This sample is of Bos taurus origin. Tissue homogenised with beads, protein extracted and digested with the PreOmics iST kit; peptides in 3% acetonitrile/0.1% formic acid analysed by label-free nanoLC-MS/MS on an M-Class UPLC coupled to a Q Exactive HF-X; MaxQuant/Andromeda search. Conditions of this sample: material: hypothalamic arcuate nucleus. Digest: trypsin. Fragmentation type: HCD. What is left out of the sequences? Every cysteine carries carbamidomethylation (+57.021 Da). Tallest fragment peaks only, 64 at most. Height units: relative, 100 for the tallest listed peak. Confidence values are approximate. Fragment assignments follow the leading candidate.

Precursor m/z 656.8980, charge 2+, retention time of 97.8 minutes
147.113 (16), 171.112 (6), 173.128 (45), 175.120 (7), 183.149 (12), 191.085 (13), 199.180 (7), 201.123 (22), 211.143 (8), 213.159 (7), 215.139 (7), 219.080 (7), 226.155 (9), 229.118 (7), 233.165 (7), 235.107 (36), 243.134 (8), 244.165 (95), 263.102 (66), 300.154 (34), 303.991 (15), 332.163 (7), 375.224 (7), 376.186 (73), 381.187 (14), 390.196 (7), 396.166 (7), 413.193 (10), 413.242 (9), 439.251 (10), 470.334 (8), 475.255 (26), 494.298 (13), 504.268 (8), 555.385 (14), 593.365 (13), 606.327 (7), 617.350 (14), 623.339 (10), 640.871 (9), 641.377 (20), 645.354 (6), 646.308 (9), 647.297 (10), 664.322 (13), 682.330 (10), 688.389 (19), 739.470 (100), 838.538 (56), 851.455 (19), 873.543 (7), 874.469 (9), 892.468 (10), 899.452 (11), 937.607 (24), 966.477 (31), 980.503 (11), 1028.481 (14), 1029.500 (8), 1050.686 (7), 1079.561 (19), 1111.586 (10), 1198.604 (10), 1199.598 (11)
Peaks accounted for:
y1: 147.11
a2: 235.11
b2: 263.10
b3: 376.19
b4: 475.26
int PSPVL: 494.30
y5: 555.39
int PSPVLV: 593.37
y7: 739.47
y8: 838.54
y9: 937.61
y10: 1050.69
Sequences that fit: {"DFLVVPSPVLVK": 0.99}
Modifications: none
Calculated mass: 1311.7802 Da
Error: +0.9 ppm
Intensity explained: 39%
Backbone bonds with an ion: 6 of 11
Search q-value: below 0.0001
Observed mass: 1311.781 Da
Order not fixed by the main ion series: D1-F2, P6-S7, P8-V11
Probable co-eluting peptide: QHFPATPLLDYALEVEK [z=3] - y3 375.22, b3 413.19, y4 504.27, y5 617.35, b6 682.33, y6 688.39, y7 851.46, b8 892.47, y8 966.48, y9 1079.56